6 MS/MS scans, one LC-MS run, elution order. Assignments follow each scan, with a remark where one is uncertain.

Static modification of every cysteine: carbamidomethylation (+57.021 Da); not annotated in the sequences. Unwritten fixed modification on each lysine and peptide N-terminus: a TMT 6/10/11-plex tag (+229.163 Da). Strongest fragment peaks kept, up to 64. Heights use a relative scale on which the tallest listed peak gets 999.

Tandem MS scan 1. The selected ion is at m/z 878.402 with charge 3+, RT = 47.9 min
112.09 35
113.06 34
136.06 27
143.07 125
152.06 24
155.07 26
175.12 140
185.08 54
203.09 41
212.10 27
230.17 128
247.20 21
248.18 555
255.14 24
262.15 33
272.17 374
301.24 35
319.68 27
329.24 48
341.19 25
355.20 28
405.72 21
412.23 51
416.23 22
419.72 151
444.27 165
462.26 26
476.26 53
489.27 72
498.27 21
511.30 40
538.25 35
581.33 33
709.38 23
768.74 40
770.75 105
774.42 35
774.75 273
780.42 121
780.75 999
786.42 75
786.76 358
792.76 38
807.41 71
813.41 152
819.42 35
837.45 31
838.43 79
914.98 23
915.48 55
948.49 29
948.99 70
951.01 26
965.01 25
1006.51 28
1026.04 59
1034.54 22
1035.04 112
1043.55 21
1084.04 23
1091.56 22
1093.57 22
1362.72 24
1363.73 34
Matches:
1. VDHGAEIITQS[Phospho]PGRSS[Phospho]VAS[Phospho]PR, 35%
2. VDHGAEIITQS[Phospho]PGRS[Phospho]SVAS[Phospho]PR, 35%
Identified fragments for the leading candidate:
112.09 35 Imm-R-NH3
113.06 34 ?
136.06 27 ?
143.07 125 ?
152.06 24 ?
155.07 26 ?
175.12 140 y1
185.08 54 ?
203.09 41 ?
212.10 27 ?
230.17 128 whole tag
247.20 21 ?
248.18 555 ?
255.14 24 y2-NH3
262.15 33 ?
272.17 374 y2
301.24 35 a1
319.68 27 b4++
329.24 48 b1
341.19 25 y3-H3PO4
355.20 28 b5++
405.72 21 ?
412.23 51 y4-H3PO4
416.23 22 ?
419.72 151 b6++
444.27 165 b2
462.26 26 ?
476.26 53 b7++
489.27 72 ?
498.27 21 ?
511.30 40 y5-H3PO4
538.25 35 y10-H3PO4++
581.33 33 b3
709.38 23 b5
768.74 40 ?
770.75 105 ?
774.42 35 ?
774.75 273 ?
780.42 121 ?
780.75 999 ?
786.42 75 ?
786.76 358 ?
792.76 38 ?
807.41 71 ?
813.41 152 ?
819.42 35 ?
837.45 31 ?
838.43 79 b6
914.98 23 ?
915.48 55 ?
948.49 29 ?
948.99 70 ?
951.01 26 ?
965.01 25 ?
1006.51 28 ?
1026.04 59 ?
1034.54 22 ?
1035.04 112 ?
1043.55 21 ?
1084.04 23 ?
1091.56 22 ?
1093.57 22 ?
1362.72 24 b11-H3PO4
1363.73 34 b11-H3PO4 iso1

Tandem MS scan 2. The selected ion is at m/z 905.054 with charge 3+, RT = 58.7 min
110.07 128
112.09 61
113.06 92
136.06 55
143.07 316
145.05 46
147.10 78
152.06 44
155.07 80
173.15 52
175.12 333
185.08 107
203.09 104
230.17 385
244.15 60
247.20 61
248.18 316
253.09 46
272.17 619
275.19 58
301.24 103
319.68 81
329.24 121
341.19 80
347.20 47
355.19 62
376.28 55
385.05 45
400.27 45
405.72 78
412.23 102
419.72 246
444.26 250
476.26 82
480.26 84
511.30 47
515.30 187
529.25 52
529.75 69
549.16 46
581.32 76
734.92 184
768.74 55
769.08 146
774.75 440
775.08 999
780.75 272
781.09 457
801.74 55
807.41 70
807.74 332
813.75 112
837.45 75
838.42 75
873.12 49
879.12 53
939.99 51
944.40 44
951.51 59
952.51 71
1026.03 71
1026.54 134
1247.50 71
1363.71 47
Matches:
1. VDHGAEIITQS[Phospho]PGRS[Phospho]S[Phospho]VAS[Phospho]PR, 50%
2. VDHGAEIIT[Phospho]QS[Phospho]PGRSS[Phospho]VAS[Phospho]PR, 15%
3. VDHGAEIIT[Phospho]QS[Phospho]PGRS[Phospho]SVAS[Phospho]PR, 15%
4. VDHGAEIIT[Phospho]QSPGRS[Phospho]S[Phospho]VAS[Phospho]PR, 10%
From protein: Microtubule-associated protein 2 (MAP2, P11137)
Identified fragments for the leading candidate:
110.07 128 Imm-H
112.09 61 Imm-R-NH3
113.06 92 ?
136.06 55 ?
143.07 316 ?
145.05 46 ?
147.10 78 ?
152.06 44 ?
155.07 80 ?
173.15 52 ?
175.12 333 y1
185.08 107 ?
203.09 104 ?
230.17 385 whole tag
244.15 60 ?
247.20 61 ?
248.18 316 ?
253.09 46 ?
272.17 619 y2
275.19 58 ?
301.24 103 a1
319.68 81 b4++
329.24 121 b1
341.19 80 y3-H3PO4
347.20 47 ?
355.19 62 b5++
376.28 55 ?
385.05 45 ?
400.27 45 ?
405.72 78 ?
412.23 102 y4-H3PO4
419.72 246 b6++
444.26 250 b2
476.26 82 b7++
480.26 84 ?
511.30 47 y5-H3PO4
515.30 187 ?
529.25 52 ?
529.75 69 ?
549.16 46 ?
581.32 76 b3
734.92 184 ?
768.74 55 ?
769.08 146 ?
774.75 440 y12++
775.08 999 ?
780.75 272 ?
781.09 457 ?
801.74 55 ?
807.41 70 ?
807.74 332 ?
813.75 112 ?
837.45 75 ?
838.42 75 b6
873.12 49 ?
879.12 53 ?
939.99 51 ?
944.40 44 ?
951.51 59 b7
952.51 71 b7 iso1
1026.03 71 ?
1026.54 134 ?
1247.50 71 ?
1363.71 47 ?

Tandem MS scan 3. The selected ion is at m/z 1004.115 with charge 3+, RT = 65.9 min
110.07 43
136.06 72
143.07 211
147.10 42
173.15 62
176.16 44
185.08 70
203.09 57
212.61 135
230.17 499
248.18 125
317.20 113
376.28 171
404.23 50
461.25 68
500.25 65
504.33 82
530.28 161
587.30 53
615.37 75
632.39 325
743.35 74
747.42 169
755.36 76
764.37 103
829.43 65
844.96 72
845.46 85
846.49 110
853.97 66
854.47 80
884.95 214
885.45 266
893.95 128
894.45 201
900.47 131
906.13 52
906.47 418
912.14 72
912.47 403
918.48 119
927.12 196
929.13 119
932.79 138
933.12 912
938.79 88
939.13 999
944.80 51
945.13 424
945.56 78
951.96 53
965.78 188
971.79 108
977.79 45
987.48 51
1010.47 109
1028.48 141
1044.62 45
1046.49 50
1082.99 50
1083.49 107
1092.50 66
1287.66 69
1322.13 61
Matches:
1. SSGS[Phospho]GS[Phospho]SVADERVDY[Phospho]VVVDQQK, 40%
2. SSGS[Phospho]GSS[Phospho]VADERVDY[Phospho]VVVDQQK, 40%
3. SSGSGS[Phospho]S[Phospho]VADERVDY[Phospho]VVVDQQK, 10%
From protein: GRB2-associated-binding protein 1 (GAB1, Q13480)
Identified fragments for the leading candidate:
110.07 43 ?
136.06 72 ?
143.07 211 ?
147.10 42 ?
173.15 62 ?
176.16 44 ?
185.08 70 ?
203.09 57 ?
212.61 135 ?
230.17 499 whole tag
248.18 125 ?
317.20 113 b1
376.28 171 y1
404.23 50 b2
461.25 68 b3
500.25 65 internal-DERV
504.33 82 y2
530.28 161 b4-H3PO4
587.30 53 b5-H3PO4
615.37 75 y3-NH3
632.39 325 y3
743.35 74 ?
747.42 169 y4
755.36 76 ?
764.37 103 ?
829.43 65 y11++
844.96 72 ?
845.46 85 ?
846.49 110 y5
853.97 66 ?
854.47 80 ?
884.95 214 y12-H2O++
885.45 266 y12-H2O++ iso1
893.95 128 y12++
894.45 201 y12++ iso1
900.47 131 ?
906.13 52 ?
906.47 418 ?
912.14 72 ?
912.47 403 ?
918.48 119 ?
927.12 196 ?
929.13 119 ?
932.79 138 ?
933.12 912 ?
938.79 88 ?
939.13 999 ?
944.80 51 ?
945.13 424 ?
945.56 78 y6
951.96 53 ?
965.78 188 ?
971.79 108 ?
977.79 45 ?
987.48 51 ?
1010.47 109 ?
1028.48 141 ?
1044.62 45 y7
1046.49 50 ?
1082.99 50 ?
1083.49 107 ?
1092.50 66 ?
1287.66 69 y8
1322.13 61 ?

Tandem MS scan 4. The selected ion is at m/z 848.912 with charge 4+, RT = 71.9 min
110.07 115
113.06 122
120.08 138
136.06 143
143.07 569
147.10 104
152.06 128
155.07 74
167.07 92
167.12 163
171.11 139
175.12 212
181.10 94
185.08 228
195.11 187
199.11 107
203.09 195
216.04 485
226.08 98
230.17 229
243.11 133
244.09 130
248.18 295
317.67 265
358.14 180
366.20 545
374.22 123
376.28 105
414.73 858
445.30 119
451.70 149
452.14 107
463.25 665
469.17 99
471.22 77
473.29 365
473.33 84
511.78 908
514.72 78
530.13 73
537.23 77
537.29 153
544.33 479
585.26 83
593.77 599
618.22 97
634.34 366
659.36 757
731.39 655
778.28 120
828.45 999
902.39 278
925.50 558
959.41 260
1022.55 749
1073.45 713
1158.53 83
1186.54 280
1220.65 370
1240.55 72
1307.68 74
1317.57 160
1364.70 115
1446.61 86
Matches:
1. HSSGSSHSPSLSSHYSDS[Phospho]RSPSRLSPK, 35%
Identified fragments:
110.07 115 Imm-H
113.06 122 ?
120.08 138 ?
136.06 143 ?
143.07 569 ?
147.10 104 ?
152.06 128 ?
155.07 74 ?
167.07 92 ?
167.12 163 ?
171.11 139 ?
175.12 212 ?
181.10 94 ?
185.08 228 ?
195.11 187 ?
199.11 107 ?
203.09 195 ?
216.04 485 ?
226.08 98 ?
230.17 229 whole tag
243.11 133 ?
244.09 130 ?
248.18 295 ?
317.67 265 ?
358.14 180 ?
366.20 545 ?
374.22 123 ?
376.28 105 y1
414.73 858 ?
445.30 119 ?
451.70 149 ?
452.14 107 ?
463.25 665 ?
469.17 99 ?
471.22 77 ?
473.29 365 ?
473.33 84 y2
511.78 908 ?
514.72 78 ?
530.13 73 ?
537.23 77 ?
537.29 153 ?
544.33 479 ?
585.26 83 ?
593.77 599 ?
618.22 97 ?
634.34 366 ?
659.36 757 ?
731.39 655 ?
778.28 120 ?
828.45 999 ?
902.39 278 ?
925.50 558 ?
959.41 260 ?
1022.55 749 ?
1073.45 713 ?
1158.53 83 ?
1186.54 280 ?
1220.65 370 ?
1240.55 72 ?
1307.68 74 ?
1317.57 160 ?
1364.70 115 ?
1446.61 86 ?

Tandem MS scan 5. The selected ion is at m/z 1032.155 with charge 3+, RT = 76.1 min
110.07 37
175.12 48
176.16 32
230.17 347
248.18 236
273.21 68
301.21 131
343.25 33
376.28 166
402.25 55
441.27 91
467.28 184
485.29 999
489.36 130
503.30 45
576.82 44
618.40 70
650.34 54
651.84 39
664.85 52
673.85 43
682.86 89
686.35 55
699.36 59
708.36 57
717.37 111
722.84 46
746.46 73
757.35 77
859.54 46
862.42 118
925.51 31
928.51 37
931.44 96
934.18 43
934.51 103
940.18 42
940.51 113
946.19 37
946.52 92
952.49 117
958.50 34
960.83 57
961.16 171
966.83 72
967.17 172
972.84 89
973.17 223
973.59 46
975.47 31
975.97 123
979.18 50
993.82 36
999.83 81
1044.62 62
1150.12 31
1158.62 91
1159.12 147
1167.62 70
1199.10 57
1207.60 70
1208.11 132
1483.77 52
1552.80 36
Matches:
1. ATT[Phospho]PPNQGRPDS[Phospho]PVY[Phospho]ANLQELK, 60%
Identified fragments:
110.07 37 ?
175.12 48 ?
176.16 32 ?
230.17 347 whole tag
248.18 236 ?
273.21 68 a1
301.21 131 b1
343.25 33 ?
376.28 166 y1
402.25 55 b2
441.27 91 ?
467.28 184 ?
485.29 999 b3-H3PO4
489.36 130 y2
503.30 45 ?
576.82 44 ?
618.40 70 y3
650.34 54 internal-PPNQGR
651.84 39 ?
664.85 52 ?
673.85 43 b11-H3PO4++
682.86 89 ?
686.35 55 ?
699.36 59 ?
708.36 57 ?
717.37 111 ?
722.84 46 b11++
746.46 73 y4
757.35 77 b12-H3PO4++
859.54 46 y5
862.42 118 ?
925.51 31 ?
928.51 37 ?
931.44 96 ?
934.18 43 ?
934.51 103 ?
940.18 42 ?
940.51 113 ?
946.19 37 ?
946.52 92 ?
952.49 117 ?
958.50 34 ?
960.83 57 ?
961.16 171 ?
966.83 72 ?
967.17 172 ?
972.84 89 ?
973.17 223 ?
973.59 46 y6
975.47 31 ?
975.97 123 ?
979.18 50 ?
993.82 36 ?
999.83 81 ?
1044.62 62 y7
1150.12 31 ?
1158.62 91 ?
1159.12 147 ?
1167.62 70 ?
1199.10 57 ?
1207.60 70 y19-H3PO4++
1208.11 132 y19-H3PO4++ iso1
1483.77 52 y10
1552.80 36 y11-H3PO4

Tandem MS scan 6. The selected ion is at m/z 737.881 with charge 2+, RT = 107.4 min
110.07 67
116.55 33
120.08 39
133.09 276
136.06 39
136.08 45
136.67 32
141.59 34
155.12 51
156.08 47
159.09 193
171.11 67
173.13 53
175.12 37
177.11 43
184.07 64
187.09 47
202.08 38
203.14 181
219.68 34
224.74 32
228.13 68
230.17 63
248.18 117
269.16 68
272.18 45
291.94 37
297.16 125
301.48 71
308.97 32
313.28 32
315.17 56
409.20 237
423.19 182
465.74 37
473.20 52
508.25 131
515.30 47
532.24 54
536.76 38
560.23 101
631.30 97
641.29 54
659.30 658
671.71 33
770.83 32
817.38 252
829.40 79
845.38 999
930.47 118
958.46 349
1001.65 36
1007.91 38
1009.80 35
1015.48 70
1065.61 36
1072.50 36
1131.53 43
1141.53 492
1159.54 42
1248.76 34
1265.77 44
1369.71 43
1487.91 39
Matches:
1. Y[Phospho]SVWIGGSILA, 99%
Theoretical neutral mass: 1473.7472 Da
Residues the ladder does not order: L10-A11
Identified fragments:
110.07 67 ?
116.55 33 ?
120.08 39 ?
133.09 276 ?
136.06 39 ?
136.08 45 Imm-Y
136.67 32 ?
141.59 34 ?
155.12 51 ?
156.08 47 ?
159.09 193 Imm-W
171.11 67 internal-IG
173.13 53 ?
175.12 37 ?
177.11 43 ?
184.07 64 internal-GGS-H2O
187.09 47 ?
202.08 38 internal-GGS
203.14 181 y2
219.68 34 ?
224.74 32 ?
228.13 68 internal-IGG
230.17 63 whole tag
248.18 117 ?
269.16 68 ?
272.18 45 ?
291.94 37 ?
297.16 125 ?
301.48 71 ?
308.97 32 ?
313.28 32 ?
315.17 56 internal-IGGS
409.20 237 ?
423.19 182 ?
465.74 37 ?
473.20 52 b1
508.25 131 ?
515.30 47 ?
532.24 54 a2
536.76 38 ?
560.23 101 b2
631.30 97 a3
641.29 54 b3-H2O
659.30 658 b3
671.71 33 ?
770.83 32 ?
817.38 252 a4
829.40 79 ?
845.38 999 b4
930.47 118 a5
958.46 349 b5
1001.65 36 ?
1007.91 38 ?
1009.80 35 ?
1015.48 70 b6
1065.61 36 ?
1072.50 36 b7
1131.53 43 a8
1141.53 492 b8-H2O
1159.54 42 b8
1248.76 34 ?
1265.77 44 ?
1369.71 43 ?
1487.91 39 ?

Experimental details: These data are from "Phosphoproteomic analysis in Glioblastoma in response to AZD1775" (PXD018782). Sample origin: Homo sapiens. Conditions of this sample: strain: patient-derived xenograft line GBM84; material: glioblastoma xenograft tumour tissue; health: glioblastoma; method: TMT10plex labelling. Peptides were produced with trypsin as the protease. The fragments were produced by HCD.